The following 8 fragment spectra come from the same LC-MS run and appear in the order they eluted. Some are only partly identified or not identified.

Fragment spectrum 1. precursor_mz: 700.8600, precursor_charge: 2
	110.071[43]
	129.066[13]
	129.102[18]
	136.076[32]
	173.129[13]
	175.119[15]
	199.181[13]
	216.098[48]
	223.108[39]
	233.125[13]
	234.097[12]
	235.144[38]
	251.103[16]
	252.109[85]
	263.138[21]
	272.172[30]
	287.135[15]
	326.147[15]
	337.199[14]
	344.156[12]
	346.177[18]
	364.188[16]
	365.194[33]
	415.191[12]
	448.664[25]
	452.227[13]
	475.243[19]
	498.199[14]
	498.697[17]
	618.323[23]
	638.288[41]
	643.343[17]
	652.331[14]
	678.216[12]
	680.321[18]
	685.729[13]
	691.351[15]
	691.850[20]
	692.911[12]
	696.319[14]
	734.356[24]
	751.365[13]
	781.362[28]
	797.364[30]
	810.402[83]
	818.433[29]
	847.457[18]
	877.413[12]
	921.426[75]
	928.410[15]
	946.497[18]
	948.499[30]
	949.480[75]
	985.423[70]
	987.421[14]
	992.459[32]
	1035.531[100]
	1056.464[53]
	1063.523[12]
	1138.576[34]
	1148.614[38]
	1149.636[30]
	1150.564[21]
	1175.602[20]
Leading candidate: GGHLSTLSTEEIR isolated at M+1
Match confidence: 90%
Molecular formula: C58H98N18O22; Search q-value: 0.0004; Protein's organism: Mus musculus
Peak assignments:
110.071 → Imm-H
175.119 → y1
234.097 → b3-H2O
252.109 → b3
337.199 → a4
365.194 → b4
452.227 → b5
643.343 → y11++
691.351 → parent-H2O++
691.850 → parent-NH3++
847.457 → y7
948.499 → y8
1035.531 → y9
1148.614 → y10

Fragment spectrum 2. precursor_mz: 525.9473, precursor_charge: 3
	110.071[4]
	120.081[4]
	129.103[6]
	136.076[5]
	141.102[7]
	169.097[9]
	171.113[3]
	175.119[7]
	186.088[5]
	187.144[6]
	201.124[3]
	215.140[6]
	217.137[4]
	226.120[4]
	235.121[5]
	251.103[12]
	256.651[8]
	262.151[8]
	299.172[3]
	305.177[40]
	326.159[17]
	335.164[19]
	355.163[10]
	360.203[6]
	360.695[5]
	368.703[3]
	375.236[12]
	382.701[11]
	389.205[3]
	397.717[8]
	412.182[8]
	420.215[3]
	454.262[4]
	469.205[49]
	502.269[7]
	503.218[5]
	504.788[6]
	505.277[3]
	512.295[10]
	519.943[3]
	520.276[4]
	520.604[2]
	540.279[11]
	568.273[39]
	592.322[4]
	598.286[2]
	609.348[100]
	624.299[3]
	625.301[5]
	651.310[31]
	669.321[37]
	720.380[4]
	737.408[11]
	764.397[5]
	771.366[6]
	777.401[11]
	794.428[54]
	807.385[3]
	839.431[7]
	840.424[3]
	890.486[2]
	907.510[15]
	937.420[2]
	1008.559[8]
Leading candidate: (+26.02)-AGGEAGVTLGQPHLSR
Match confidence: 90%
Error: +2.3 ppm; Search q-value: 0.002
Peak assignments:
110.071 → Imm-H
171.113 → LG internal
175.119 → y1
186.088 → GQ internal
187.144 → TL-CO internal
201.124 → VT internal
215.140 → TL internal
226.120 → QP internal
235.121 → PH internal
256.651 → y4++
262.151 → y2
299.172 → LGQ internal
305.177 → y5++
360.203 → y6-H2O++
360.695 → y6-NH3++
375.236 → y3
389.205 → y7-NH3++
397.717 → y7++
412.182 → b5
454.262 → y8++
469.205 → b6
504.788 → y9++
512.295 → y4
519.943 → parent-H2O+++
520.276 → parent-NH3+++
540.279 → a7
568.273 → b7
592.322 → y5-NH3
609.348 → y5
651.310 → b8-H2O
669.321 → b8
720.380 → y6-NH3
737.408 → y6
764.397 → b9-H2O
777.401 → y7-NH3
794.428 → y7
839.431 → b10
890.486 → y8-NH3
907.510 → y8
1008.559 → y9

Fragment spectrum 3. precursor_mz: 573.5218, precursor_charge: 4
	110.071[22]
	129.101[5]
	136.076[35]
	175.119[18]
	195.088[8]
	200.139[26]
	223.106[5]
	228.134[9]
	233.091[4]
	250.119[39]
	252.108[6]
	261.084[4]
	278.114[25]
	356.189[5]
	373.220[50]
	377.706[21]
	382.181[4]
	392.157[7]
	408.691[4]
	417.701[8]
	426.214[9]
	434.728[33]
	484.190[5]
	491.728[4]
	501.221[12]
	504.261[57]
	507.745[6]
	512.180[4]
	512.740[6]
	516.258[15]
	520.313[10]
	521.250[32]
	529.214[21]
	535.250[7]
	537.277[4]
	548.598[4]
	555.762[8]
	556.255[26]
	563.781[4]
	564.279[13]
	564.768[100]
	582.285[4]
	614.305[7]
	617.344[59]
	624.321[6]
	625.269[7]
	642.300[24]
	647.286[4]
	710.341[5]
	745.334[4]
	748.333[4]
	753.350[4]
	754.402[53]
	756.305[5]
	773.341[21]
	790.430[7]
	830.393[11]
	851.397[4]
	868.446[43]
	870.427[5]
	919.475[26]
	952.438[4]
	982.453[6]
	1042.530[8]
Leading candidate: YSIMHPGTHVWPHTGPTNCR
Match confidence: 90%
Molecular formula: C101H147N31O27S2; Error: +2.5 ppm; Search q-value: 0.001; Protein's organism: Mus musculus
Peak assignments:
110.071 → Imm-H
136.076 → Imm-Y
175.119 → y1
223.106 → a2
233.091 → b2-H2O
491.728 → y9++
512.740 → b9++
647.286 → y6
748.333 → y7
753.350 → y13++
773.341 → y14-NH3++
830.393 → y15++
851.397 → b15++
982.453 → y9

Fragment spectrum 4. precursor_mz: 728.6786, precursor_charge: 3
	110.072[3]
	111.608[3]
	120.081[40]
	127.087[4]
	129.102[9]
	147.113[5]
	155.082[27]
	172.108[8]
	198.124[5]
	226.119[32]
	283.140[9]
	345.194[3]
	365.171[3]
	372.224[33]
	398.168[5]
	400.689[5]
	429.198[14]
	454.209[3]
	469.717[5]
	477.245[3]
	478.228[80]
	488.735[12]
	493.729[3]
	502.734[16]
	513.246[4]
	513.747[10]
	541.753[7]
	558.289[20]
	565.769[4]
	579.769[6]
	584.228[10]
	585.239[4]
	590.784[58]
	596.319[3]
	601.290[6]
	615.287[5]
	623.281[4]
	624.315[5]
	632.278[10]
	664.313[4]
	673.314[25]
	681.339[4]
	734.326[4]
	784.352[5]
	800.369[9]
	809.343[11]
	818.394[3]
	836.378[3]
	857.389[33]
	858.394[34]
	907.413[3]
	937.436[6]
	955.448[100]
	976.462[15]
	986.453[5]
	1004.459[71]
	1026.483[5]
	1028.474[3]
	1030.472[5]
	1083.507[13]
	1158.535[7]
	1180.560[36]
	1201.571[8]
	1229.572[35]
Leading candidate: GEHGPPGPAGFPGAPGQN(+0.98)GEPGAK
Match confidence: 99%
Molecular formula: C95H138N28O32; Error: +4.9 ppm; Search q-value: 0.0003; Protein's organism: Mus musculus
Peak assignments:
110.072 → Imm-H
120.081 → Imm-F
127.087 → GP-CO internal
129.102 → y1-H2O
147.113 → y1
155.082 → GP internal
226.119 → GPA internal
283.140 → PGQ internal
365.171 → b8++
372.224 → y4
398.168 → PGQN(+0.98) internal
400.689 → b9++
429.198 → b10++
469.717 → y10-NH3++
477.245 → PPGPAG internal
478.228 → y10++
493.729 → b11-H2O++
502.734 → b11++
513.747 → y11++
558.289 → y6
579.769 → b13++
584.228 → PGQN(+0.98)GE internal
590.784 → y13++
615.287 → b14++
632.278 → b7
664.313 → y14++
673.314 → y7
784.352 → y8-NH3
800.369 → b9
857.389 → b10
858.394 → y9
937.436 → y10-H2O
955.448 → y10
976.462 → a11
986.453 → b11-H2O
1004.459 → b11
1026.483 → y11
1083.507 → y12
1158.535 → b13
1180.560 → y13
1201.571 → a14
1229.572 → b14

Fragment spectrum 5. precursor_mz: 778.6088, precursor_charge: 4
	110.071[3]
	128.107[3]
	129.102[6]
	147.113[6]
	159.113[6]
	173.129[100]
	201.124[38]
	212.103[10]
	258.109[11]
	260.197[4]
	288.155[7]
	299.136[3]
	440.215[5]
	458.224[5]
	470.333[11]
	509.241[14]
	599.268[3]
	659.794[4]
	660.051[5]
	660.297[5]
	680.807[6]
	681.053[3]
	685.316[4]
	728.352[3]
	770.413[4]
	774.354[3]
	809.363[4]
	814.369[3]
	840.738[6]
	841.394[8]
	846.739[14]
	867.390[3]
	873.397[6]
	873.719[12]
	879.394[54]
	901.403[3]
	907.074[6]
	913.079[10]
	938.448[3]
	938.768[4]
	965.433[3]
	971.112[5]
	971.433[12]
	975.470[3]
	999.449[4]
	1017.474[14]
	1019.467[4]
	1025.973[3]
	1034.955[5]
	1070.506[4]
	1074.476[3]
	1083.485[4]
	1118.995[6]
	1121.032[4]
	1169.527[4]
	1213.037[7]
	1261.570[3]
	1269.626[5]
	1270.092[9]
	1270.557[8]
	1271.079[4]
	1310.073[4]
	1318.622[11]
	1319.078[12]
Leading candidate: TVSSTPNSTAEEEAHDLTEHHNSS(+79.97)PLLK
Match confidence: 70%
Other candidates: TVSSTPNSTAEEEAHDLTEHHNS(+79.97)SPLLK (20%)
Protein's organism: Mus musculus
Peak assignments under the best match:
110.071 → Imm-H
129.102 → y1-H2O
147.113 → y1
173.129 → a2
201.124 → b2
212.103 → PN internal
260.197 → y2
288.155 → b3
299.136 → PNS internal
458.224 → b5-H2O
470.333 → y4
728.352 → y12++
774.354 → b8
879.394 → y23+++
913.079 → y24+++
971.112 → y26+++
975.470 → y8
1074.476 → y18-H2O++
1083.485 → y18++
1118.995 → y19++
1169.527 → y20++
1213.037 → y21++
1310.073 → y23-NH3++

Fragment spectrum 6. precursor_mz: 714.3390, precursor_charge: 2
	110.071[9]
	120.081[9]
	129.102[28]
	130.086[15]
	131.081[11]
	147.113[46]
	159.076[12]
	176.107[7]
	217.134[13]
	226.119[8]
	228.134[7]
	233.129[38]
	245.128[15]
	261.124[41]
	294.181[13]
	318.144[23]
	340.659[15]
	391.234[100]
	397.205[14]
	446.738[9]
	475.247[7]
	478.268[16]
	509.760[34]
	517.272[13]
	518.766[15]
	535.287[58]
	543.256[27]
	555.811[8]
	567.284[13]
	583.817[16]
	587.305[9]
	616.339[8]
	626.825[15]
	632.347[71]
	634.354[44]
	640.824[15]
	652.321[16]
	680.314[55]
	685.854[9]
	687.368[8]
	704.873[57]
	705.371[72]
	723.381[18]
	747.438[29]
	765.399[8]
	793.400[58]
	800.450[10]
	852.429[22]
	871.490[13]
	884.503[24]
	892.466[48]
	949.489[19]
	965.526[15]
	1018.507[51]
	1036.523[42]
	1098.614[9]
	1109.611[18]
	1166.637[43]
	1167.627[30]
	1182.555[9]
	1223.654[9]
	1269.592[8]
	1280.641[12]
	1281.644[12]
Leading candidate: SASGC(+57.02)LEGQMFLK
Match confidence: 90%
Molecular formula: C60H98N16O20S2; Error: +3.5 ppm; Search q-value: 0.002; Protein's organism: Mus musculus
Peak assignments:
120.081 → Imm-F
129.102 → y1-H2O
130.086 → y1-NH3
131.081 → a2
147.113 → y1
159.076 → b2
723.381 → y6
852.429 → y7
965.526 → y8
1182.555 → y10
1269.592 → y11

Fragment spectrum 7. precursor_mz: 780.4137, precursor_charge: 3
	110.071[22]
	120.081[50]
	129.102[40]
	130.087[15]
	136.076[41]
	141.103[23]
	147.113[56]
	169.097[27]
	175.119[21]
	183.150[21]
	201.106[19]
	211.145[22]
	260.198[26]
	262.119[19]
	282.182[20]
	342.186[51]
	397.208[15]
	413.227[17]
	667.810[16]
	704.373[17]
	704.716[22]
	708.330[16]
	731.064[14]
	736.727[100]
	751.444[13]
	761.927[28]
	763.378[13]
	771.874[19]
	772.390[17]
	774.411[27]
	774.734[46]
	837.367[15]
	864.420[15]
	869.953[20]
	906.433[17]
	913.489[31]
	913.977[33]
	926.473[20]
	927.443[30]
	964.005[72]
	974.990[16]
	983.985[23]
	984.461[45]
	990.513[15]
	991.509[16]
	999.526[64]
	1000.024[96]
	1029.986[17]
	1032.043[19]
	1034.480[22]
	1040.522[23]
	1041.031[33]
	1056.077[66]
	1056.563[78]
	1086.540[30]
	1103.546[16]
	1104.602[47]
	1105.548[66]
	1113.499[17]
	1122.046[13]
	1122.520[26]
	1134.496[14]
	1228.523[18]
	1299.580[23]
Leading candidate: MPLATSTDHGHNLQTVQLLIK + a sodium ion in place of a proton (+21.982 Da) (site open)
Match confidence: 90%
Protein's organism: Mus musculus
Peak assignments:
110.071 → Imm-H
129.102 → y1-H2O
130.087 → y1-NH3
147.113 → y1
201.106 → a2
260.198 → y2
282.182 → PLA internal
342.186 → b3
413.227 → b4
774.411 → parent-H2O+++
774.734 → parent-NH3+++
869.953 → y15++
913.489 → y16++
927.443 → b17++
964.005 → y17++
983.985 → b18++
990.513 → y18-H2O++
999.526 → y18++
1000.024 → y18++ iso1
1040.522 → b19++
1041.031 → b19++ iso1
1056.077 → y19++
1104.602 → y20++

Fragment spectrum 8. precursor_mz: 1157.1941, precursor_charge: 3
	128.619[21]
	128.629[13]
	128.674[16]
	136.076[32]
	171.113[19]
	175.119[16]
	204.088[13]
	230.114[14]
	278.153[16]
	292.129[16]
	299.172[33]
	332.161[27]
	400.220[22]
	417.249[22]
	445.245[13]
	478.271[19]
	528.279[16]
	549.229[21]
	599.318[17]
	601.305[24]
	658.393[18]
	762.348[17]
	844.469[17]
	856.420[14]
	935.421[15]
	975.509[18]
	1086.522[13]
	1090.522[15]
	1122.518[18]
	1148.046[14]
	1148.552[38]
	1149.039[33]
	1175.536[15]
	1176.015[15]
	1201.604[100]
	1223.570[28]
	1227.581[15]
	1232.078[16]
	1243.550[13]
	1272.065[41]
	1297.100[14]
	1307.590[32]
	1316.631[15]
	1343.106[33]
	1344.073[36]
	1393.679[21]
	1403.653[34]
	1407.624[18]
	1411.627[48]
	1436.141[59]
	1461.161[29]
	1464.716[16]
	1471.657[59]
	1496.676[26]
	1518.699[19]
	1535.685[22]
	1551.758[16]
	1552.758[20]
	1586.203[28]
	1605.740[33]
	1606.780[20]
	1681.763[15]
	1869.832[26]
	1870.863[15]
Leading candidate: VAQTQAGEAAGGWTGQESLSDSDPEMWELLQR plus a sodium ion in place of a proton (+21.982 Da), site not determined
Match confidence: 90%
Protein's organism: Mus musculus
Peak assignments:
171.113 → b2
175.119 → y1
230.114 → QT internal
299.172 → b3
400.220 → b4
528.279 → b5
599.318 → b6
601.305 → y9++
658.393 → y5
844.469 → y6
856.420 → b9
975.509 → y7
1201.604 → y9
1227.581 → b13
1243.550 → y21++
1272.065 → y22++
1307.590 → y23++
1316.631 → y10
1343.106 → y24++
1403.653 → y11
1407.624 → y25++
1436.141 → y26++
1471.657 → y27++
1496.676 → b16-NH3
1518.699 → y12
1535.685 → y28++
1586.203 → y29++
1605.740 → y13

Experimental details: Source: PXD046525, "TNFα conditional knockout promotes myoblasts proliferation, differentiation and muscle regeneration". Biological source: Mus musculus. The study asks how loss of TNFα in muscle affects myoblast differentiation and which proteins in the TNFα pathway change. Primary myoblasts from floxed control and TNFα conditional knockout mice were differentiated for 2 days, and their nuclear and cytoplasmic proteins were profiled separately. Nuclear/cytoplasmic protein kit extraction, sonication, acetone precipitation, trypsin digestion, DTT/IAA; nanoLC (EASY-nLC 1200, 25 cm C18, 90 min gradient) on Orbitrap Exploris 480 with FAIMS (-45/-65 V), DDA top-25 HCD. Sample details: material: primary myoblasts; genotype: floxed control (Tnf flox); time: 2 days differentiation; extract: nuclear protein fraction. The proteins were cleaved with trypsin. Fragmentation was carried out by HCD, with Orbitrap Exploris 480 as the instrument.